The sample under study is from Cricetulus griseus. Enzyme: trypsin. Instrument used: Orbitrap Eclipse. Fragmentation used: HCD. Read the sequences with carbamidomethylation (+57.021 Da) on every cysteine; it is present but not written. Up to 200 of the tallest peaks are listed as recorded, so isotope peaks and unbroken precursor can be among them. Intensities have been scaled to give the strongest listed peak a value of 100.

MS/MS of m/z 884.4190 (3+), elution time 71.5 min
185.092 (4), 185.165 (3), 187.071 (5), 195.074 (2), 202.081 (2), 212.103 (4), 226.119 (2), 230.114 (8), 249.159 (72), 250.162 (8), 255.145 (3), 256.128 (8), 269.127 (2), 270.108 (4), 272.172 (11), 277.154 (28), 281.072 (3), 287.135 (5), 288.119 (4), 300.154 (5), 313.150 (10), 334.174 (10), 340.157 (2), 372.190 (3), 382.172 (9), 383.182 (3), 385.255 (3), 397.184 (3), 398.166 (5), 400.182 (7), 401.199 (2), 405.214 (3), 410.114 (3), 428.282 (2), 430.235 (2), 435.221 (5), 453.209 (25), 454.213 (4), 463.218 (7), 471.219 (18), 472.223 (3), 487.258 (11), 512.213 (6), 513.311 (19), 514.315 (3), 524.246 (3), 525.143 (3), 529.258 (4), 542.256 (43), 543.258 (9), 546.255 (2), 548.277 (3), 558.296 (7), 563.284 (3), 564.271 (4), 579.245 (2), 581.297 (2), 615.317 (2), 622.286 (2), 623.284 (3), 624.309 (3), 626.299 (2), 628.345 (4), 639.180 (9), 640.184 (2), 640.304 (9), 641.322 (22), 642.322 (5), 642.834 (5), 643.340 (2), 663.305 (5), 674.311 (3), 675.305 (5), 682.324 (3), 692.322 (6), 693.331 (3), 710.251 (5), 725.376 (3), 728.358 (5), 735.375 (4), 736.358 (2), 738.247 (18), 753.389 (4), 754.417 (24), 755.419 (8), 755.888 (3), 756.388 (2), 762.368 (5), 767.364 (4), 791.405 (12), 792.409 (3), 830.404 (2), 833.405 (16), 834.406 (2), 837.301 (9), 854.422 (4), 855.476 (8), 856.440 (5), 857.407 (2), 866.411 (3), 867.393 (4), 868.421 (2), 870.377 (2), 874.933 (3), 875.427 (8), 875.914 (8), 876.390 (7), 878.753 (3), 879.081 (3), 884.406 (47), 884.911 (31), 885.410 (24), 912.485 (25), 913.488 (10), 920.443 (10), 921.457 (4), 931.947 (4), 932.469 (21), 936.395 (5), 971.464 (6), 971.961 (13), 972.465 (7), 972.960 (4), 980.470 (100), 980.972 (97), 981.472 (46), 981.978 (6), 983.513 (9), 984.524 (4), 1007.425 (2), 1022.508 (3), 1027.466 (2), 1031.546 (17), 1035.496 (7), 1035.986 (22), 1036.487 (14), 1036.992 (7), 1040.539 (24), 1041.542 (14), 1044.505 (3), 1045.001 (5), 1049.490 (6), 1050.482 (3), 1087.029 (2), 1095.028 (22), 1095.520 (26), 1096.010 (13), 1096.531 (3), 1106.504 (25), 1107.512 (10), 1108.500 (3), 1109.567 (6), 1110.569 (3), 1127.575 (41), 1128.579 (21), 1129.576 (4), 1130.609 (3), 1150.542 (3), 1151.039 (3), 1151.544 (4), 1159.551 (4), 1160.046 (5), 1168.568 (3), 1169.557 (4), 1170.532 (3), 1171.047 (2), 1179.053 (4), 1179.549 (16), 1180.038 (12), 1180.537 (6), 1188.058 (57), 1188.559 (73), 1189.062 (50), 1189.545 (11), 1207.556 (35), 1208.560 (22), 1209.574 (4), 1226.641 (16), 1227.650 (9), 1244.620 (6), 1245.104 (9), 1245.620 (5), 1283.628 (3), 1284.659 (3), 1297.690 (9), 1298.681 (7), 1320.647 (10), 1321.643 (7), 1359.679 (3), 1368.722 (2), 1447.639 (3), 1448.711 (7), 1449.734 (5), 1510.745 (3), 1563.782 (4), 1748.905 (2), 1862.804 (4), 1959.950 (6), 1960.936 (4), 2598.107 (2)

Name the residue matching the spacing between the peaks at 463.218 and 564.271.
For a gap of 101.053, the match is threonine (T), with residue mass 101.048.

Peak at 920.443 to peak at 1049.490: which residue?
gap=129.047; residue=glutamate (E); residue mass=129.043

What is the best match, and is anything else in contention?
YLGETQPNGQDKITGEEYDQLPR, secure

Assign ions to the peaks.
y2 272.172
y3 385.255
y4 513.311
y5 628.345
y6 791.405
y7 920.443
y8 1049.490
y9 1106.504
y10 1207.556
y11 1320.647
y12 1448.711
y13 1563.782
y15(2+) 874.933
y16(2+) 931.947
y17 1959.950
y17(2+) 980.470
y18(2+) 1044.505
y19(2+) 1095.028
y20(2+) 1159.551
y21(2+) 1188.058
y22(2+) 1244.620
b2 277.154
b3 334.174
b4 463.218
b5 564.271
b6 692.322
b16(2+) 866.411
y2-NH3 255.145
y10-H2O 1189.545
y17-H2O(2+) 971.464
y17-NH3(2+) 971.961
y18-H2O(2+) 1035.496
y18-NH3(2+) 1035.986
y20-H2O(2+) 1150.542
y21-H2O(2+) 1179.053
y21-NH3(2+) 1179.549
b5-H2O 546.255
b6-H2O 674.311
b6-NH3 675.305
b16-H2O(2+) 857.407
a2 249.159
a4 435.221
parent-NH3(3+) 878.753
internal-GE 187.071
internal-PN 212.103
internal-QP 226.119
internal-TQ 230.114
internal-GET-H2O 270.108
internal-GET 288.119
internal-LGE 300.154
internal-QDK 372.190
internal-QPNG 397.184
internal-PNGQD 512.213
internal-PNGQDK 640.304
a2 iso1 250.162
y4 iso1 514.315
b6 iso1 693.331
y6 iso1 792.409
parent-NH3(3+) iso1 879.081
y17-NH3(2+) iso1 972.465
y17-NH3(2+) iso2 972.960
y17(2+) iso1 980.972
y17(2+) iso2 981.472
y17(2+) iso3 981.978
y18-NH3(2+) iso1 1036.487
y18-NH3(2+) iso2 1036.992
y18(2+) iso1 1045.001
y9 iso1 1107.512
y20-H2O(2+) iso1 1151.039
y20-H2O(2+) iso2 1151.544
y20(2+) iso1 1160.046
y21(2+) iso1 1188.559
y21(2+) iso2 1189.062
y10 iso1 1208.560
y10 iso2 1209.574
y11 iso1 1321.643

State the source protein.
Deoxynucleoside triphosphate triphosphohydrolase SAMHD1 (I79_002615, G3GXW9), residues 497 to 519 (not unique: other genes encoding it, 2).

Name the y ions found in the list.
y2, y3, y4, y5, y6, y7, y8, y9, y10, y11, y12, y13, y15, y16, y17, y18, y19, y20, y21 and y22.

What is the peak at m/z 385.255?
The ion observed at m/z 385.255 is y3. It represents the last 3 residues (LPR), charge 1+.

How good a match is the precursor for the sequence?
Calculated m/z 884.4243 implies an error of -6.0 ppm.